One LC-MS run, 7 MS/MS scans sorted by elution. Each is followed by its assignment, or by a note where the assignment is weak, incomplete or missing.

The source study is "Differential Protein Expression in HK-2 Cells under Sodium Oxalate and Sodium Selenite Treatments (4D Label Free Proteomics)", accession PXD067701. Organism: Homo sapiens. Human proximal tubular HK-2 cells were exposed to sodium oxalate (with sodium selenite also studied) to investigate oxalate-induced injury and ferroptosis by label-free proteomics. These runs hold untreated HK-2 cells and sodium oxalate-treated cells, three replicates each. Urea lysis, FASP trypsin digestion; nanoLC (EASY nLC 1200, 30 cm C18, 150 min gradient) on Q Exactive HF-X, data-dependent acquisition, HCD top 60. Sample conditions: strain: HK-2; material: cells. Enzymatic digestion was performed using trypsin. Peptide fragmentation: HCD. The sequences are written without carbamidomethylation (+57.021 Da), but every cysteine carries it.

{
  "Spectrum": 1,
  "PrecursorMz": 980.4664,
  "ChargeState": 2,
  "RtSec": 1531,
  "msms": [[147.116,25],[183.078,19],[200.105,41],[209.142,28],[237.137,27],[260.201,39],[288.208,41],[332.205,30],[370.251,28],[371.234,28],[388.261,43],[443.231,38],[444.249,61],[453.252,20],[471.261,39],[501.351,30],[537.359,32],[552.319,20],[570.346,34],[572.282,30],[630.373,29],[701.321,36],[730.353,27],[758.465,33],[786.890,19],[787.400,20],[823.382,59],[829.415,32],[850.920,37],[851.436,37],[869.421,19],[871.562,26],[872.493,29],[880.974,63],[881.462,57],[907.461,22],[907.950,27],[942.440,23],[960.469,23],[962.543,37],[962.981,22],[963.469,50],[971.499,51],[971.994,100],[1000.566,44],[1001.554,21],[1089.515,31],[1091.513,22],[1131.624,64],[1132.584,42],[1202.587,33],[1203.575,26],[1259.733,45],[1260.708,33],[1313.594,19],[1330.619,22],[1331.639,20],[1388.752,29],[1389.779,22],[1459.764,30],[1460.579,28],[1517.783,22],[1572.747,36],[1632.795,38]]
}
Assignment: HVLCHNCAVEFNFGQK, probability 55% or something else, probability 45%
Precursor neutral mass: 1958.918 Da
Assigned peaks: b3-18 at 332.205, a2 at 209.142, b2 at 237.137, y7 at 869.421, y11 at 1313.594

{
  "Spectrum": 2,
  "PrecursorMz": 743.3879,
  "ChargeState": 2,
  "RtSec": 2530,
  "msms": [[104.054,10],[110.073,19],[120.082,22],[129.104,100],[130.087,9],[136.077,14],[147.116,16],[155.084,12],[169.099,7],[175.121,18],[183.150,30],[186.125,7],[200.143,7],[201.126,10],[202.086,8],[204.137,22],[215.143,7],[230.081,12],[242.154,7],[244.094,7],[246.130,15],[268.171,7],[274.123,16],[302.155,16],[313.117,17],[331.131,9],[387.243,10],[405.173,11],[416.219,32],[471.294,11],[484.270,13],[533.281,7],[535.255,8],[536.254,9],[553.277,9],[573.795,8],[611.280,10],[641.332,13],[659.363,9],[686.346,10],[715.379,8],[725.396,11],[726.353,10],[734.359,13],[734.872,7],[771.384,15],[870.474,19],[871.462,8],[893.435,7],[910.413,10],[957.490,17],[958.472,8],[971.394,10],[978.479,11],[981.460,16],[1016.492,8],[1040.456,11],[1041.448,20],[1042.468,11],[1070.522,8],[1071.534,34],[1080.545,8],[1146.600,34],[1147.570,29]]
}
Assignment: FGPINSVAFHPDGK, probability 99%
Intensity explained: 45%
Protein: Eukaryotic translation initiation factor 3 subunit I (EIF3I, Q13347)
Precursor neutral mass: 1484.761 Da
Specificity: one end was not made by the enzyme
Order taken from the database: F1-G2, A8-F9, P11-D12
Assigned peaks: y1-18 at 129.104, y10 at 1071.534, y4 at 416.219, F immonium at 120.082, y2 at 204.137, H immonium at 110.073, y8 at 870.474, y9 at 957.490, b3 at 302.155, y1 at 147.116, y7 at 771.384, precursor-18^2+ at 734.359, y12^2+ at 641.332, y1-17 at 130.087, y5-17 at 536.254, y5 at 553.277, b7 at 715.379, b10 at 1070.522, y5-18 at 535.255, precursor-17^2+ at 734.872, y2-18 at 186.125, int. GPI at 268.171

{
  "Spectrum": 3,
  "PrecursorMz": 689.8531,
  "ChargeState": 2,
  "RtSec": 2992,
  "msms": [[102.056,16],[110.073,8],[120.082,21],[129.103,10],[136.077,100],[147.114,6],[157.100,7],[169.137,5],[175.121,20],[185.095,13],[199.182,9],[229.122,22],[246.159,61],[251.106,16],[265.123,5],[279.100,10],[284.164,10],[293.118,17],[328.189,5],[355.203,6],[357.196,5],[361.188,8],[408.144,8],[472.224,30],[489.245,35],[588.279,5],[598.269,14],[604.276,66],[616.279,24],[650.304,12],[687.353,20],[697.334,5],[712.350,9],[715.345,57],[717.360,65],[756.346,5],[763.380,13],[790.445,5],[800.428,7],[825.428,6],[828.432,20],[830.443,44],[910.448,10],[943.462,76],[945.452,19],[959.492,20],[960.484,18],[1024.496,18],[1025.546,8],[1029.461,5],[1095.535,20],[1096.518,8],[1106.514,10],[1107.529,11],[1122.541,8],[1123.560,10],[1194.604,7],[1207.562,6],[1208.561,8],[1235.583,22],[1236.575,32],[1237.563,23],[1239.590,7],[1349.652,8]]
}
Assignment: SPVANFIMESQR, probability 90%
Intensity explained: 15%
Protein: Aspartate--tRNA ligase, mitochondrial (DARS2, Q6PI48)
Precursor neutral mass: 1377.692 Da
Specificity: one end was not made by the enzyme
Order taken from the database: S1-P2, M8-Q11
Assigned peaks: F immonium at 120.082, y1 at 175.121, y9 at 1095.535, y8 at 1024.496, E immonium at 102.056, y6 at 763.380, b2 at 185.095, y5 at 650.304, b3 at 284.164, y7 at 910.448, y10 at 1194.604, a2 at 157.100, b4 at 355.203

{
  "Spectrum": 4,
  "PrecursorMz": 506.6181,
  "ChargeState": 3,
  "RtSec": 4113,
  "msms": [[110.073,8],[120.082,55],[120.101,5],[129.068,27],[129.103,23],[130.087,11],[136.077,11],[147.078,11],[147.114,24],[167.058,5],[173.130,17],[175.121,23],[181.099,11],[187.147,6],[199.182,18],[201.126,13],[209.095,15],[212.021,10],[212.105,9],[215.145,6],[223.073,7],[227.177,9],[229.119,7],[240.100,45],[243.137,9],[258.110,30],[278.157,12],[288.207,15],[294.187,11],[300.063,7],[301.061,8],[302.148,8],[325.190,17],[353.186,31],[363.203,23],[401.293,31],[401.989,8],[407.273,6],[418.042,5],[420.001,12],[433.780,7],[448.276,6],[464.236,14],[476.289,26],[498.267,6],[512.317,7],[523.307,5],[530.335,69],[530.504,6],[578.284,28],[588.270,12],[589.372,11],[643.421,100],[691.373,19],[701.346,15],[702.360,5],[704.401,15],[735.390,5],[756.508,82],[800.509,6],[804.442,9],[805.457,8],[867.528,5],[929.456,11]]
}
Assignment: GSDKEAILDIITSR, probability 90%
Intensity explained: 12%
Protein: Annexin A6 (ANXA6, P08133)
Precursor neutral mass: 1516.832 Da
Specificity: one end was not made by the enzyme
Order taken from the database: G1-A6, T12-S13
Assigned peaks: y4 at 476.289, y1 at 175.121, y3 at 363.203, y6 at 704.401, b7 at 701.346, b6 at 588.270, y5 at 589.372, b9 at 929.456

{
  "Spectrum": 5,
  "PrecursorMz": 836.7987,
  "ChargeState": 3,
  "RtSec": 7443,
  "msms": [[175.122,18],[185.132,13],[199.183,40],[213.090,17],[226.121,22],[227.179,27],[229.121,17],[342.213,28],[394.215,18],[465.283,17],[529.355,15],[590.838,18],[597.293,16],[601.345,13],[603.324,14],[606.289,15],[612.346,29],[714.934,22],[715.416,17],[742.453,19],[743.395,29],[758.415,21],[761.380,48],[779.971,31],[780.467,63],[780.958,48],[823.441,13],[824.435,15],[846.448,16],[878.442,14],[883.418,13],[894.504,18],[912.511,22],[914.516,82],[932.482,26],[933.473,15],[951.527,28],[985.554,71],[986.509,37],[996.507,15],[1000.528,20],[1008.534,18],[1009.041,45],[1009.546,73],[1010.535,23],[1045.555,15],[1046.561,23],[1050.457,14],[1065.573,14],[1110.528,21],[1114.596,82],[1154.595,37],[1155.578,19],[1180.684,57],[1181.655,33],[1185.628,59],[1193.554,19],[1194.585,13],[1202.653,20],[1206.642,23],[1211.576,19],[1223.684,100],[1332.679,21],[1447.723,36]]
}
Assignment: TPSFGISAPQVSIPDVNVNLKGPK[Carbamyl], probability 40% or something else, probability 60%
Precursor neutral mass: 2507.374 Da
Assigned peaks: y11 at 1223.684, b8 at 761.380, b10 at 986.509, b12-18 at 1154.595, y11^2+ at 612.346, y11-17 at 1206.642, y8 at 912.511, b12-17 at 1155.578, b6 at 603.324

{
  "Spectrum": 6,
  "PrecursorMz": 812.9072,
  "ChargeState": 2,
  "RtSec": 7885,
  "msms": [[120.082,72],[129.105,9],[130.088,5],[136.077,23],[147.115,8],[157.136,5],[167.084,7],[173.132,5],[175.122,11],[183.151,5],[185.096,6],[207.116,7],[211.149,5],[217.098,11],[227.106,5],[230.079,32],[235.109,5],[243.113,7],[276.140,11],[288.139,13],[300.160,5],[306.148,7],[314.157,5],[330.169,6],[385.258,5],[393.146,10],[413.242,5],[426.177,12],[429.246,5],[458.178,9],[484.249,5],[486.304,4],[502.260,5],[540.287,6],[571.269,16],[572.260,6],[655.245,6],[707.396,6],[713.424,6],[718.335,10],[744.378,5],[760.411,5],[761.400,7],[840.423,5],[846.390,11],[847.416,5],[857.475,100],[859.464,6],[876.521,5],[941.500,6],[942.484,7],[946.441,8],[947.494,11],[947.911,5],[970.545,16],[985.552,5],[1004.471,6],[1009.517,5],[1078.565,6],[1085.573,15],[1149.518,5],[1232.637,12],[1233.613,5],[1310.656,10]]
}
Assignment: DNYFDLPGALLCAR, probability 85% or something else, probability 15%
Intensity explained: 44%
Protein: 5'-nucleotidase domain-containing protein 1 (NT5DC1, Q5TFE4)
Precursor neutral mass: 1623.800 Da
Specificity: one end was not made by the enzyme
Order taken from the database: D1-N2, G8-R14
Assigned peaks: y8 at 857.475, F immonium at 120.082, b2 at 230.079, Y immonium at 136.077, y9 at 970.545, y10 at 1085.573, y11 at 1232.637, b3 at 393.146, b5 at 655.245, y7 at 760.411

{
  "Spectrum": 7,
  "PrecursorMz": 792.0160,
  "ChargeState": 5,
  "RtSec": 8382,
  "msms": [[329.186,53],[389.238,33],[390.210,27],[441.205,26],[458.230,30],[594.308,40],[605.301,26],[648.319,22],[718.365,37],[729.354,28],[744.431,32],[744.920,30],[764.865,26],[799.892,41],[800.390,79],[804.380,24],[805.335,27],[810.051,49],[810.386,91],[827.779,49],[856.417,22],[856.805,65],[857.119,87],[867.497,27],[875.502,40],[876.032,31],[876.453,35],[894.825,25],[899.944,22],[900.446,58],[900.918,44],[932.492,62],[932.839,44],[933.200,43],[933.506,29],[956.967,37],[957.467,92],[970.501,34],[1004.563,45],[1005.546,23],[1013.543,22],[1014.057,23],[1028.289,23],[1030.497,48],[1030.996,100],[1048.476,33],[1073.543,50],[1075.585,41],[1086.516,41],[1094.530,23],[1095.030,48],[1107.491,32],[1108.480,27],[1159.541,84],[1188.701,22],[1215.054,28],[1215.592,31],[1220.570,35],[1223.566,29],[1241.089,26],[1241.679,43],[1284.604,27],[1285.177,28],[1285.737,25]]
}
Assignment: VVAEGFDSAN[Deamidated]GINISPDDKYIYVADILAHEIHVLEK, probability 40% or something else, probability 60%
Precursor neutral mass: 3955.044 Da
Assigned peaks: y24^3+ at 932.492, b30^3+ at 1073.543, y21^3+ at 827.779, b29^3+ at 1030.497, b21-18^2+ at 1095.030, y8 at 1004.563, y9 at 1075.585, b19-18^2+ at 956.967, b11 at 1048.476, y3 at 389.238, y7 at 867.497, y17^2+ at 1013.543